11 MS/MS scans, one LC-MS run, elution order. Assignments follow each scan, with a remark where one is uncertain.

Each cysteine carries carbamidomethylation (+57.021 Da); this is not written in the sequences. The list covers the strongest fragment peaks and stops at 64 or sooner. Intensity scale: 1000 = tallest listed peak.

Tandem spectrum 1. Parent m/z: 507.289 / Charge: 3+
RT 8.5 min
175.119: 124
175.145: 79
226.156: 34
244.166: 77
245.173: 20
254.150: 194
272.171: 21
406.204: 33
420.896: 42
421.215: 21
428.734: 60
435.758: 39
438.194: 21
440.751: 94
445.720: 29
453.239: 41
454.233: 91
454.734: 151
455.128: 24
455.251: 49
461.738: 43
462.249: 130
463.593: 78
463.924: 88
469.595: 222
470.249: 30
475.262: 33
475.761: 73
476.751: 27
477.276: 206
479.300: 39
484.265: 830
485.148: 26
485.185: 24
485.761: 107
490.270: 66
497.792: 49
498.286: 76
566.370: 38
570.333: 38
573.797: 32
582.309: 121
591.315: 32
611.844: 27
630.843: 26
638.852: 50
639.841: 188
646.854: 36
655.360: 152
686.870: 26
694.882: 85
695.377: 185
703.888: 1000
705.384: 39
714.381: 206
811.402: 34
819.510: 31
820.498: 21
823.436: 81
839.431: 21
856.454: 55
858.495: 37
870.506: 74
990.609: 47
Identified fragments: 244.166: y2, 566.370: y5, 819.510: y7, 611.844: y10(2+), 655.360: y11(2+), 703.888: y12(2+), 469.595: y12(3+), 638.852: b11(2+), 226.156: y2-18, 646.854: y11-17(2+), 694.882: y12-18(2+), 695.377: y12-17(2+)
Call: IPSCSRPRPPKPK
Match probability: 90%
Chemical formula: C66H114N22O17S
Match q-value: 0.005
Measured neutral mass: 1518.845 Da
Stretches of unproven order: C4-R6, P7-R8, P9-K11, P12-K13

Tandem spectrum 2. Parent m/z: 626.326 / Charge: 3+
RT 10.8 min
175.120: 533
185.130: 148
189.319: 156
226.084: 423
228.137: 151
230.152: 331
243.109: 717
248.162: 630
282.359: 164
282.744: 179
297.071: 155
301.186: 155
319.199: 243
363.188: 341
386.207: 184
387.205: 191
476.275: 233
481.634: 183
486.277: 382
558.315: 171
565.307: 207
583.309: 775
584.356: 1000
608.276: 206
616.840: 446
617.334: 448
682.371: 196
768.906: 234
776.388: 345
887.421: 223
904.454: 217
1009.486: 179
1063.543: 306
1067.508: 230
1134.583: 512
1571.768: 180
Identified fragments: 248.162: y2, 363.188: y3, 476.275: y4, 1063.543: y10, 1134.583: y11, 682.371: y13(2+), 243.109: b2, 230.152: y2-18, 558.315: y5-17, 226.084: b2-17, 301.186: int ATK
Call: NQVTATKADGSTQVIDTK
Match probability: 90%
Chemical formula: C77H133N23O31
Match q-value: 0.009
Measured neutral mass: 1875.956 Da
Stretches of unproven order: N1-Q2, V3-A5, T6-K7, D9-V14, T17-K18

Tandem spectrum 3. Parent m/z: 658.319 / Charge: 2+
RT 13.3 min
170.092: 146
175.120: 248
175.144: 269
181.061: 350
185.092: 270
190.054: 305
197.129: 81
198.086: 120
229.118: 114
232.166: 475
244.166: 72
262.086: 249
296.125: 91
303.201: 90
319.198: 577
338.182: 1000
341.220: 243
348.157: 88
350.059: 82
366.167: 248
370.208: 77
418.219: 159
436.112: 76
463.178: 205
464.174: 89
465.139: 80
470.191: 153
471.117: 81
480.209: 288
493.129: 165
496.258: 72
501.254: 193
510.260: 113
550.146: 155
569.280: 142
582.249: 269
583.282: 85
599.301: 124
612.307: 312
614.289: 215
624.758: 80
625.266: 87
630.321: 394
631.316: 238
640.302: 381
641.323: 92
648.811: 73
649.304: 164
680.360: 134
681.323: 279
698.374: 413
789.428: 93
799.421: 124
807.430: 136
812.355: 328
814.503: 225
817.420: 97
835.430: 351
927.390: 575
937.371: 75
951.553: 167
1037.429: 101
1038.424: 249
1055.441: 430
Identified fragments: none made
Call: no reliable match
Measured neutral mass: 1314.623 Da
Several fragments fit a peptide of similar m/z: NM(ox)QDMVEDYR, 2+, precursor 658.77. Ions: 175.120: y1, 262.086: b2, 338.182: y2, 582.249: y4, 681.323: y5, 812.355: y6, 927.390: y7, 1055.441: y8

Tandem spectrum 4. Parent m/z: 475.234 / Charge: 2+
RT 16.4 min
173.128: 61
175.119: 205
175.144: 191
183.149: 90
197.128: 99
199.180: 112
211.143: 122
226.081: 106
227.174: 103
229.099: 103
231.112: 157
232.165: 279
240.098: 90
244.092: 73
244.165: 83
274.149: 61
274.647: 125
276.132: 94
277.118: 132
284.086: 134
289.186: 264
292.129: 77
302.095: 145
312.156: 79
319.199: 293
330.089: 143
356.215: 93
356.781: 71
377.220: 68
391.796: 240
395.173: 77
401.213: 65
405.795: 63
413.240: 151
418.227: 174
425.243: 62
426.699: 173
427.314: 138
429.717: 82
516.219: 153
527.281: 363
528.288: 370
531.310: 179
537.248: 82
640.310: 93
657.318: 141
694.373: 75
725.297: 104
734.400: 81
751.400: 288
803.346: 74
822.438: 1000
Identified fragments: none made
Call: no reliable match
Measured neutral mass: 948.453 Da

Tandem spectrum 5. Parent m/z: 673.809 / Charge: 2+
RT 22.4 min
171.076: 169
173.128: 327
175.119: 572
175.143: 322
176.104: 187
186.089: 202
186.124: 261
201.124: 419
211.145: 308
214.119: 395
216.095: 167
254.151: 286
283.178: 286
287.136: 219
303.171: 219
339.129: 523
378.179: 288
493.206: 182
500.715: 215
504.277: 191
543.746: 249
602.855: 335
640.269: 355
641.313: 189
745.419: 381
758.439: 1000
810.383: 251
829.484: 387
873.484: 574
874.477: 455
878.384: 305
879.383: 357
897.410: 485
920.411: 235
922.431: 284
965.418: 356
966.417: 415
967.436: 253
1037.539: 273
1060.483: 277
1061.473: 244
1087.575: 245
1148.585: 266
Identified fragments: 378.179: y3, 493.206: y4, 640.269: y5, 810.383: y7, 897.410: y8, 1060.483: y9, 287.136: b3, 201.124: y2-17
Call: TGQYSGIFDCAK
Match probability: 85%
Could also be: something unlisted - 15%
Chemical formula: C58H87N15O20S
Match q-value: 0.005
Measured neutral mass: 1345.603 Da
Stretches of unproven order: T1-Q3, G6-I7, C10-K12

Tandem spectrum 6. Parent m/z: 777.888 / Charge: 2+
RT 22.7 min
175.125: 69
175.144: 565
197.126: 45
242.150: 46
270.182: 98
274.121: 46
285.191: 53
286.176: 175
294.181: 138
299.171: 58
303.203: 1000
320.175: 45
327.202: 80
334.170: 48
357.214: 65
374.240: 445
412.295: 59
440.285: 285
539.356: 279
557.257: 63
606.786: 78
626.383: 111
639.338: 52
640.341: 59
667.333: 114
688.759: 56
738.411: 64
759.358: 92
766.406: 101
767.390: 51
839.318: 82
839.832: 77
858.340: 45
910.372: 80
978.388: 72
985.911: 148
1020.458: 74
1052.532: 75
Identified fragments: none made
Call: unassigned
Measured neutral mass: 1553.761 Da

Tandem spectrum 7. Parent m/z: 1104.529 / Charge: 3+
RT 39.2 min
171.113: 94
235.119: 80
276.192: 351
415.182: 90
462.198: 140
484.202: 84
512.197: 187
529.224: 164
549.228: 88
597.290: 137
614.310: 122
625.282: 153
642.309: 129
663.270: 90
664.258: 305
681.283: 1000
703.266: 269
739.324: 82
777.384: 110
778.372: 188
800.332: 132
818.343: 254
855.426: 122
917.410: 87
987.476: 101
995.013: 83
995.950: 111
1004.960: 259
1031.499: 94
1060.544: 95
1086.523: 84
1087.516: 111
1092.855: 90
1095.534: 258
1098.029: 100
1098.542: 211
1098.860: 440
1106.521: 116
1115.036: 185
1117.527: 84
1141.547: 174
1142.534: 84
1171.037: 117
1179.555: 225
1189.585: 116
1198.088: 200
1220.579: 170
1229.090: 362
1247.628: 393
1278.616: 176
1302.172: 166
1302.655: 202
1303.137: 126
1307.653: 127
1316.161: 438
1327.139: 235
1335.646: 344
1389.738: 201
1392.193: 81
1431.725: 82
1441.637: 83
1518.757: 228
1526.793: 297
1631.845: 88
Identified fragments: none made
Call: no confident match
Measured neutral mass: 3310.565 Da

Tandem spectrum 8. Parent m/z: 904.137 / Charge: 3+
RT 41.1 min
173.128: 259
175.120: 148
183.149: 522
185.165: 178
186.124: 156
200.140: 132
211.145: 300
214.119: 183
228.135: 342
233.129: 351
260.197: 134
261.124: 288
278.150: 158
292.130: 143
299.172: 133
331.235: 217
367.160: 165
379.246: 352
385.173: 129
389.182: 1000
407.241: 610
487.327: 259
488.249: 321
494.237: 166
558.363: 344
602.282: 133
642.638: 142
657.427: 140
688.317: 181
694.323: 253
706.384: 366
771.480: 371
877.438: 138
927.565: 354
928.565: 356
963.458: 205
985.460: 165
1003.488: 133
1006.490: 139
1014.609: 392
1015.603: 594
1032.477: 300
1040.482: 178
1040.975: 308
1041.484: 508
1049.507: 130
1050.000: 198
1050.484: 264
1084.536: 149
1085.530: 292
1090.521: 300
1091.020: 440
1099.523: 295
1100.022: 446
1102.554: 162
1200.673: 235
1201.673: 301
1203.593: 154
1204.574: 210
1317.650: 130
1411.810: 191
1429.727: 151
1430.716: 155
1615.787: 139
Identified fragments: none made
Call: unknown
Measured neutral mass: 2709.389 Da

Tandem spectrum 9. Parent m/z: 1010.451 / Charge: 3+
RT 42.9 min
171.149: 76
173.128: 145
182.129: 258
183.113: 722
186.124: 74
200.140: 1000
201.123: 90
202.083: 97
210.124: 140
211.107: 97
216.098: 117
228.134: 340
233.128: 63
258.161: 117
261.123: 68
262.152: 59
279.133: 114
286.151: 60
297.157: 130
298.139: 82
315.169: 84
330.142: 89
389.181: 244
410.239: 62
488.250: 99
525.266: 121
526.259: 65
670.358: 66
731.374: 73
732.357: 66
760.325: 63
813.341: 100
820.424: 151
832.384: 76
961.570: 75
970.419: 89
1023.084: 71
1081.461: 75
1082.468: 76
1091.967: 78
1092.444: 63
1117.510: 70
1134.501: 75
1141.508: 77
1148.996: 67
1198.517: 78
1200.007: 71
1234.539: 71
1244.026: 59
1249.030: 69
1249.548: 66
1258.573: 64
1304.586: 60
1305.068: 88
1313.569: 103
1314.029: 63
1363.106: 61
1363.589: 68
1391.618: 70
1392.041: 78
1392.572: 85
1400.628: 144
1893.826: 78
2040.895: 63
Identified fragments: none made
Call: no reliable match
Measured neutral mass: 3028.331 Da

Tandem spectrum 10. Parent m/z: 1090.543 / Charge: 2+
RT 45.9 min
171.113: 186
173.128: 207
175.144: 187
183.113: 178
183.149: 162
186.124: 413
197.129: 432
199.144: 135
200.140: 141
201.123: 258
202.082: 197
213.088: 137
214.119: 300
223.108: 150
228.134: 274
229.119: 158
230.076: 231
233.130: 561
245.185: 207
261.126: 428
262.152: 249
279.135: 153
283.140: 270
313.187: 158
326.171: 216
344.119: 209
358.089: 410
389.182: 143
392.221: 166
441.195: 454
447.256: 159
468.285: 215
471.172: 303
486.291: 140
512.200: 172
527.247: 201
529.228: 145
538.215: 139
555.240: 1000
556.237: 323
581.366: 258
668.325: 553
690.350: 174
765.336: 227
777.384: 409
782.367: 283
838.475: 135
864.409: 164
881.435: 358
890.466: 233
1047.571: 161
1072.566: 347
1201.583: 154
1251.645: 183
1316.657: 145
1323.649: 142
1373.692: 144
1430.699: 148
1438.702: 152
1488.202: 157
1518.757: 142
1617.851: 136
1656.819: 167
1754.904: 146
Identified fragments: none made
Call: none found
Measured neutral mass: 2179.071 Da

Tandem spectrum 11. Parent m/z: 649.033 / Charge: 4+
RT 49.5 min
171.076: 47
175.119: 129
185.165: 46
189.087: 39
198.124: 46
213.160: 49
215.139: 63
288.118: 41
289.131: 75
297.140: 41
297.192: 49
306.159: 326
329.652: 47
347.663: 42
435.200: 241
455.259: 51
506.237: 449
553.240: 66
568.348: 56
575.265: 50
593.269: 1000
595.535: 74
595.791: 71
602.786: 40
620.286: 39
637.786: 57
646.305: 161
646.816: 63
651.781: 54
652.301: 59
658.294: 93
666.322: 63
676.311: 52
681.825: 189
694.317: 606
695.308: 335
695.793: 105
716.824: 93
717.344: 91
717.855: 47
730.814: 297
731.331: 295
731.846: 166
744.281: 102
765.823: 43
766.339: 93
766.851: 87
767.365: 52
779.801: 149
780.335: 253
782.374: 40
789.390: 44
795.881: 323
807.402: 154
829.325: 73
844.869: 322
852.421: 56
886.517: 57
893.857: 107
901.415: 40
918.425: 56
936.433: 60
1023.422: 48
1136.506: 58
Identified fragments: 175.119: y1, 306.159: y2, 435.200: y3, 506.237: y4, 593.269: y5, 297.140: y5(2+), 694.317: y6, 347.663: y6(2+), 807.402: y7, 936.433: y8, 553.240: b5, 666.322: b6, 744.281: b13(2+), 779.801: b14(2+), 893.857: b16(2+), 289.131: y2-17, 575.265: y5-18, 676.311: y6-18, 789.390: y7-18, 918.425: y8-18, 455.259: b5-98, 568.348: b6-98, 637.786: b12-98(2+), 730.814: b14-98(2+), 844.869: b16-98(2+), 901.415: b17-98(2+), 171.076: int TS-18, 189.087: int TS, 215.139: int LT, 288.118: int SAE
Call: SAVS(ph)KIAS(ph)EMAHDAVELTSAEMR
Match probability: 80%
Could also be: S(ph)AVSKIAS(ph)EMAHDAVELTSAEMR - 15%
Measured neutral mass: 2592.103 Da

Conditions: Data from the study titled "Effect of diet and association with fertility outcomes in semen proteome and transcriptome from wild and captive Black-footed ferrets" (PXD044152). The sample material stems from Mustela nigripes. Semen from wild and captive black-footed ferrets kept on different diets (wild prairie dog diet, control horsemeat diet, vitamin E supplemented diet, carcass diet) was profiled by proteomics and transcriptomics to explore links between diet, captivity and fertility. For proteomics, semen from animals of the same diet group was pooled because protein amounts were small. Semen pellets lysed in RIPA buffer with protease/phosphatase inhibitors; S-Trap tryptic digestion; C18 nanoLC (60 min) on Orbitrap Exploris 480, data-dependent top-30 HCD acquisition; label-free quantification with MSFragger/IonQuant. Sample details: material: semen (pooled by diet group); method: C18 nanoLC 60 min, Orbitrap Exploris 480, data-dependent acquisition. Enzyme: trypsin.